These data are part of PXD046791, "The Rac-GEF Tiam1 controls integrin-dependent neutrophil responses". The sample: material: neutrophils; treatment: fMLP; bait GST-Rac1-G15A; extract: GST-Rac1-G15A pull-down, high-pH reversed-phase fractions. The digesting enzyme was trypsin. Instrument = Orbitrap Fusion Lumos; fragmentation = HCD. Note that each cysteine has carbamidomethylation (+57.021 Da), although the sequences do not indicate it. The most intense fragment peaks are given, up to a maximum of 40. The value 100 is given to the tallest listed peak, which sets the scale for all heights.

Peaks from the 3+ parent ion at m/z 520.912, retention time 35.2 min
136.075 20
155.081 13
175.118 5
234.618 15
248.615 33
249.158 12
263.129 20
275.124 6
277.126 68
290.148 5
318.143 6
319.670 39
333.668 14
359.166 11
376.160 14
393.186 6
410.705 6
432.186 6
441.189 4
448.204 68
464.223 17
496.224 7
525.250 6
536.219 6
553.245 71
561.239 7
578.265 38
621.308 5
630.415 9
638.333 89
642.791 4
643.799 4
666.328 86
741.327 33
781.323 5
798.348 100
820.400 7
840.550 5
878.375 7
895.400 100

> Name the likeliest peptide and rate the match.
SRDHGLPGYNAW(+31.99)R, 90%

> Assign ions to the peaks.
136.075 [imm Y] | 155.081 [PG internal] | 175.118 [y1] | 248.615 [b4^2] | 277.126 [b5^2] | 318.143 [PGY internal] | 333.668 [b6^2] | 359.166 [b3] | 376.160 [y2-NH3] | 393.186 [y2] | 410.705 [b8^2] | 432.186 [PGYN internal] | 448.204 [y7^2] | 464.223 [y3] | 496.224 [b4] | 525.250 [a5] | 536.219 [b5-NH3] | 553.245 [b5] | 561.239 [y4-NH3] | 578.265 [y4] | 638.333 [a6] | 666.328 [b6] | 741.327 [y5] | 781.323 [y6-NH3] | 798.348 [y6] | 820.400 [b8] | 878.375 [y7-NH3] | 895.400 [y7]

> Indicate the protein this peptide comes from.
Eosinophil peroxidase (Epx, P49290), residues 564 to 576; it is shared, with other genes numbering 1.

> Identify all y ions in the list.
y1, y2, y3, y4, y5, y6 and y7.

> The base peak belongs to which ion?
Ion: y7. m/z: 895.400. Corresponds to the last 7 residues (PGYNAWR), charge 1+.